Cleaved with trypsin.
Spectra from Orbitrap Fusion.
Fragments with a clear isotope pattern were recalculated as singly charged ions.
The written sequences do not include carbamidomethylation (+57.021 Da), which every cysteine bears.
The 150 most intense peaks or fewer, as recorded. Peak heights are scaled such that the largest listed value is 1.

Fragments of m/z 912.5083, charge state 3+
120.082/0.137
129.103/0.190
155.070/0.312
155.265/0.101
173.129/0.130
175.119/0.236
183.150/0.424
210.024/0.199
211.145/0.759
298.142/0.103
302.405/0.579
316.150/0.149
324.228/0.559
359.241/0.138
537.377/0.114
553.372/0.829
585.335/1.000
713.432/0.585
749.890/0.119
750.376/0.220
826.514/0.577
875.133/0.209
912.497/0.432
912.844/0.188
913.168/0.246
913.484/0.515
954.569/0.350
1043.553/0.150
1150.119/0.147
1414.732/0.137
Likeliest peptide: LPILVDQGERDDFLAVQLKPEALR [probable, 90%]
Precursor error: +0.5 ppm
Matched intensity: 52%
Bonds covered: 10 of 23
Peak assignments: 175.119: y1 | 359.241: y3 | 585.335: y5 | 713.432: y6 | 826.514: y7 | 954.569: y8 | 1150.119: y20++ | 211.145: b2 | 324.228: b3 | 749.890: b13++ | 183.150: a2 | 298.142: int. PEA | 120.082: immonium F